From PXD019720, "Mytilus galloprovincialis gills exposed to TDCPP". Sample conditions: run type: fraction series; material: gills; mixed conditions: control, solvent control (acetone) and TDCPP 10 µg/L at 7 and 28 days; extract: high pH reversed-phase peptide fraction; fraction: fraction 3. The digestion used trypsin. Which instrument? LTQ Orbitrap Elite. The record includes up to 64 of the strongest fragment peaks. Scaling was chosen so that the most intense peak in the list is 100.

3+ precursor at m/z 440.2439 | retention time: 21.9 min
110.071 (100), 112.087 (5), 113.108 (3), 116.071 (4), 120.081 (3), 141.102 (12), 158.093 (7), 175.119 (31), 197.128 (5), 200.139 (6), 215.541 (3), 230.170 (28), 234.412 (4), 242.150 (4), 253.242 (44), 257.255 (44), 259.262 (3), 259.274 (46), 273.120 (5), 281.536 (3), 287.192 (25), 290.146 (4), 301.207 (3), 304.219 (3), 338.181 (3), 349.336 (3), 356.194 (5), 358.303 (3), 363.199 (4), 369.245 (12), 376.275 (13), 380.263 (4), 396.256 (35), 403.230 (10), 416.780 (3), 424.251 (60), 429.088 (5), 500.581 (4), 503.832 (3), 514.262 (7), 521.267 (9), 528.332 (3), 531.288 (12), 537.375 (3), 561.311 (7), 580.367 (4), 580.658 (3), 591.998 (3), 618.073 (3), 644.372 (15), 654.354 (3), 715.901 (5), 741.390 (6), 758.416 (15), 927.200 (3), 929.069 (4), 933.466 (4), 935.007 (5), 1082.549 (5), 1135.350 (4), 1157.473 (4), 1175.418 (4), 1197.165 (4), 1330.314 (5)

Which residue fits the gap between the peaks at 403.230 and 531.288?
Gap of 128.058 observed, consistent with residue mass 128.059 for glutamine (Q).

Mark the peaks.
175.119 -> y1 | 290.146 -> y2 | 403.230 -> y3 | 531.288 -> y4 | 644.372 -> y5 | 758.416 -> y6 | 287.192 -> b1 | 424.251 -> b2 | 561.311 -> b3 | 338.181 -> b4^2+ | 158.093 -> y1-17 | 273.120 -> y2-17 | 514.262 -> y4-17 | 741.390 -> y6-17 | 396.256 -> a2 | 242.150 -> internal-IQ | 356.194 -> internal-NIQ | 110.071 -> H immonium | 112.087 -> R-17 immonium | 230.170 -> cleaved tag

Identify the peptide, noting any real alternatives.
(+229.16)-GHHNIQLDR
Confidence in the match: almost certain

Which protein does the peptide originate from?
Mitochondrial import receptor subunit TOM70 (MGAL_10B059104, A0A8B6EBS0), residues 396 to 404.